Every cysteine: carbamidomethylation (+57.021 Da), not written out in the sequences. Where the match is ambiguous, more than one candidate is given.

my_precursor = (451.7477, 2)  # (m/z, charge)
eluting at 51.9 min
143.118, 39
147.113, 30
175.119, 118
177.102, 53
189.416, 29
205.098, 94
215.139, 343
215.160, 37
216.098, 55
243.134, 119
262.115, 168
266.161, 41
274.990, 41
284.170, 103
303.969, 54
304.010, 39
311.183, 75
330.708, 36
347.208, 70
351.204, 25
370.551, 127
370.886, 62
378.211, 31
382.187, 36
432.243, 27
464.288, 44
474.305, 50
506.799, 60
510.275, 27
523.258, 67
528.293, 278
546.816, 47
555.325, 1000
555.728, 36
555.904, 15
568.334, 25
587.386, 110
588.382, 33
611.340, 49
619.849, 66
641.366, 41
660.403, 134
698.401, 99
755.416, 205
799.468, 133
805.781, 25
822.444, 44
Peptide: FGGLPFHK
Confidence in the match: 0.99
Not ruled out: none
Chemical formula: C45H63N11O9
Mass error: -0.2 ppm
Share of listed intensity explained: 27%
Bonds covered: 6 of 7
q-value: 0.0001
Observed mass: 901.481 Da
Annotated peaks: y1+ 147.113; a2+ 177.102; b2+ 205.098; b3+ 262.115; y2-H2O+ 266.161; y2+ 284.170; y7++ 378.211; internal PFH 382.187; y4+ 528.293; y5+ 641.366; y6+ 698.401; y7+ 755.416

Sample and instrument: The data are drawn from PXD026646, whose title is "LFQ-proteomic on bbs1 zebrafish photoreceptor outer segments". Biological source: Danio rerio. Sample conditions: material: photoreceptor outer segments (retina); genotype: bbs1 knockout; time: adult, 5 months; extract: sucrose gradient enriched outer segments. Protease used: trypsin. Data were collected with HCD fragmentation on Q Exactive HF.